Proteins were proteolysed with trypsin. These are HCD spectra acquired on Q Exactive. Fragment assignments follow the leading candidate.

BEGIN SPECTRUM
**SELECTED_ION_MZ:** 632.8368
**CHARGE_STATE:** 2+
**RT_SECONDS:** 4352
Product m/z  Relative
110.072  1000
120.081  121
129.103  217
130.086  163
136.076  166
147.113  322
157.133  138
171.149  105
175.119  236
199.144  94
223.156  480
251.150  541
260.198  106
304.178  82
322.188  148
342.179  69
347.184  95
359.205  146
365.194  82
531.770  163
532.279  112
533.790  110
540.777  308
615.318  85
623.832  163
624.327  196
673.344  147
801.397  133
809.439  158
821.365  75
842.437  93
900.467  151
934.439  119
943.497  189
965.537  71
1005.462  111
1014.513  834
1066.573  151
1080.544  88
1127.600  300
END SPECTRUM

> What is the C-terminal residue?
Lysine, symbol K.

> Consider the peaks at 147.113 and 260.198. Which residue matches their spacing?
The gap is 113.085, which matches leucine or isoleucine (L/I), residue mass 113.084.

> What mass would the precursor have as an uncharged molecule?
Using (m/z − 1.00728) × 2, the mass is 1263.659 Da.

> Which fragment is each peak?
147.113 → y1
260.198 → y2
842.437 → y7
943.497 → y8
1080.544 → y9
540.777 → y9^2
322.188 → b3
934.439 → b8
1005.462 → b9
129.103 → y1-18
130.086 → y1-17
531.770 → y9-18^2
304.178 → b3-18
157.133 → a2
623.832 → precursor-18^2
624.327 → precursor-17^2
223.156 → internal IH-28
251.150 → internal IH
110.072 → imm H
136.076 → imm Y

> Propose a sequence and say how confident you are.
AIHTNYYAALK
Estimated probability: 99%